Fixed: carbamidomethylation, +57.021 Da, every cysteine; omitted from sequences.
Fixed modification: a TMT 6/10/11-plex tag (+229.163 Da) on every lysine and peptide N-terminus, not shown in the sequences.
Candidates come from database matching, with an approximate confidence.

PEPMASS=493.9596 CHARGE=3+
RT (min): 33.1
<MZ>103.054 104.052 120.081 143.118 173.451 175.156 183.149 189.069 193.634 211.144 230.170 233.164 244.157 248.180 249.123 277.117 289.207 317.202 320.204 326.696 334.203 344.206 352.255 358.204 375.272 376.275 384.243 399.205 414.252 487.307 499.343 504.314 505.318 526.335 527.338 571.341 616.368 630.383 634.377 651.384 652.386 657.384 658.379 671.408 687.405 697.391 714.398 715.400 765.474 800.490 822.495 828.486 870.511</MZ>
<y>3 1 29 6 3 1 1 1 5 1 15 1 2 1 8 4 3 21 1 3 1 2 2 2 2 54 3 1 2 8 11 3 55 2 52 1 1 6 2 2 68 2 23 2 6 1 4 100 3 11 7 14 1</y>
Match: SPLMGIFEK - 0.95
PTMs: only the fixed ones | Mass error: -0.2 ppm | Matched intensity: 90% | Residues whose order the peaks leave open: none
Interpreted peaks: 104.052 = M immonium, 120.081 = F immonium, 183.149 = internal-PL-CO, 189.069 = internal-MG, 211.144 = internal-PL, 230.170 = intact tag, 244.157 = y(2)-H2O^2+, 249.123 = internal-FE-CO, 277.117 = internal-FE, 289.207 = a(1), 317.202 = b(1), 326.696 = y(3)^2+, 376.275 = y(1), 399.205 = internal-PLMG, 414.252 = b(2), 487.307 = y(2)-H2O, 499.343 = a(3), 505.318 = y(2), 527.338 = b(3), 630.383 = a(4), 634.377 = y(3)-H2O, 652.386 = y(3), 658.379 = b(4), 687.405 = a(5), 697.391 = b(5)-H2O, 715.400 = b(5), 765.474 = y(4), 800.490 = a(6), 822.495 = y(5), 828.486 = b(6)

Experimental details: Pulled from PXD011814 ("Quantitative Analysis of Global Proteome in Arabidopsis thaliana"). The origin of the sample is Arabidopsis thaliana. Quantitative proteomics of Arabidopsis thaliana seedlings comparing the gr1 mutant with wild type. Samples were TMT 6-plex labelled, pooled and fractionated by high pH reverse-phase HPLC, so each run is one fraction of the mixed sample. Conditions of this sample: material: seedling. Proteins were subjected to digestion with trypsin. Spectra were acquired by HCD fragmentation; the instrument was Q Exactive.